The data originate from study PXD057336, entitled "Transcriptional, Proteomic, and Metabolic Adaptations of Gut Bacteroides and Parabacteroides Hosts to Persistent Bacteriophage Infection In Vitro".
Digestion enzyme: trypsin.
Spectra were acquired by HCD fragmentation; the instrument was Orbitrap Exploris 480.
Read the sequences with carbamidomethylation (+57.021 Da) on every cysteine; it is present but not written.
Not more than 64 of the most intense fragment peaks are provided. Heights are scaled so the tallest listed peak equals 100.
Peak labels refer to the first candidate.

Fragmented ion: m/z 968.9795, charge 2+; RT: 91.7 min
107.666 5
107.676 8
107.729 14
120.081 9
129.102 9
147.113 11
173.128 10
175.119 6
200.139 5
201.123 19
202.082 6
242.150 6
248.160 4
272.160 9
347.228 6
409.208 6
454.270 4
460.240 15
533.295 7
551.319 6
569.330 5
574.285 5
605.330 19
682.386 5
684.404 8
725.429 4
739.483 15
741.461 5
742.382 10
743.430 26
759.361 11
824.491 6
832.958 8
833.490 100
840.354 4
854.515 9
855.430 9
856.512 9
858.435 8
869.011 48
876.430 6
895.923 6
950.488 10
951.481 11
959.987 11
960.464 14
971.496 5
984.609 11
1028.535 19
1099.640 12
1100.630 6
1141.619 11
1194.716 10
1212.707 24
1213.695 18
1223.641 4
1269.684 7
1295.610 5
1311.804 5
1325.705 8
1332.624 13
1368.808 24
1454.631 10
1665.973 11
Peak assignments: 147.113 = y1 | 248.160 = y2 | 460.240 = y4 | 574.285 = y5 | 759.361 = y7 | 858.435 = y8 | 1028.535 = y10 | 1141.619 = y11 | 1269.684 = y12 | 202.082 = b2 | 129.102 = y1-H2O | 960.464 = p-NH3^2 | 120.081 = F immonium
Interpretation: NSFDGFQLGLVNANPDTK
Estimated probability: 0.90
Molecular formula: C85H129N23O29
Precursor mass error: +6.1 ppm
Share of listed intensity explained: 17%
Observed mass: 1935.944 Da
Stretches of unproven order: N1-S2, F3-F6, G9-L10, N12-A13, P15-D16
Another precursor seems to contribute: TVAPSLGVLDKLPIGETVK, 2+, precursor 969.07. Ions: 201.123 = b2 | 272.160 = b3 | 347.228 = y3 | 533.295 = y5 | 569.330 = b6 | 743.430 = y7 | 856.512 = y8 | 984.609 = y9 | 1099.640 = y10 | 1368.808 = y13 | 1665.973 = y16